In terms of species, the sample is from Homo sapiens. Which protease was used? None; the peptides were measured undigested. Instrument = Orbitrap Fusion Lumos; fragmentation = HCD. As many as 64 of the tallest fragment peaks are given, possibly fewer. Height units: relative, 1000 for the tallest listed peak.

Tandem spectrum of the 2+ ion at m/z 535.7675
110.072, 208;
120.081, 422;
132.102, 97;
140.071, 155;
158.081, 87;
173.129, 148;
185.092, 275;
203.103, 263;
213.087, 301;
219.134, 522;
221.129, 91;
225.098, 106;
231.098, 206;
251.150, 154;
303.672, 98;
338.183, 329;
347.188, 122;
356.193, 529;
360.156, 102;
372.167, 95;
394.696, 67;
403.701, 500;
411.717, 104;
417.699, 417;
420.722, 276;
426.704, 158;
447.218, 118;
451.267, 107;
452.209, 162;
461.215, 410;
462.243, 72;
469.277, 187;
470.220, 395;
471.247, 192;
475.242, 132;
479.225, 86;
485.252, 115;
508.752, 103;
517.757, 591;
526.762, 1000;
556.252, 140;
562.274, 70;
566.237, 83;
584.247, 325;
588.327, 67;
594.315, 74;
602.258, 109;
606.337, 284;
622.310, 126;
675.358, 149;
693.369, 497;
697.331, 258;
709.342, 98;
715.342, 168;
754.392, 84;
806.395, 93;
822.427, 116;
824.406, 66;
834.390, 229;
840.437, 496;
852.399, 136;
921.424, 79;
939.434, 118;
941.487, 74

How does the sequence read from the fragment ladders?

A neutral mass of 1069.520 Da follows from the precursor at m/z 535.7675 with charge 2+.

y ladder as read from the C-terminus, with water plus a proton (19.018) as the base:
y1 132.102: +113.084 = L/I
y2 219.134: +87.032 = S
y3 356.193: +137.059 = H
y4 469.277: +113.084 = L/I
y5 606.337: +137.060 = H
y6 693.369: +87.032 = S
y7 840.437: +147.068 = F
y8 941.487: +101.050 = T
How far from the last y ion to MH+? 129.04 = E

We read the b series from the N-terminus, starting from a proton (1.007):
b2 231.098: +230.091 = a gap (could be E + T, or M + V, in either order)
b(n) 602.258: +371.160 = an open gap
b(n) 715.342: +113.084 = L/I
b(n) 852.399: +137.057 = H
b(n) 939.434: +87.035 = S
Subtract the last b ion from the whole peptide (MH+, less water): 113.08 = L/I

Spectrum assigned to ETFSHIHSI (calc. 1069.519 Da). Caveat: nothing in these steps tells L from I.

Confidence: 99%
Peak assignments: 132.10: y1, 219.13: y2, 356.19: y3, 469.28: y4, 606.34: y5, 303.67: y5 2+, 693.37: y6, 347.19: y6 2+, 840.44: y7, 420.72: y7 2+, 941.49: y8, 471.25: y8 2+, 231.10: b2, 602.26: b5, 715.34: b6, 852.40: b7, 426.70: b7 2+, 939.43: b8, 470.22: b8 2+, 338.18: y3-H2O, 451.27: y4-H2O, 588.33: y5-H2O, 675.36: y6-H2O, 822.43: y7-H2O, 411.72: y7-H2O 2+, 462.24: y8-H2O 2+, 213.09: b2-H2O, 360.16: b3-H2O, 584.25: b5-H2O, 697.33: b6-H2O, 834.39: b7-H2O, 417.70: b7-H2O 2+, 921.42: b8-H2O, 461.22: b8-H2O 2+, 203.10: a2, 824.41: a7, 526.76: p-H2O 2+, 225.10: int(SH), 251.15: int(HI), 372.17: int(FSH), 475.24: int(SHIH), 485.25: int(FSHI), 110.07: immonium H, 120.08: immonium F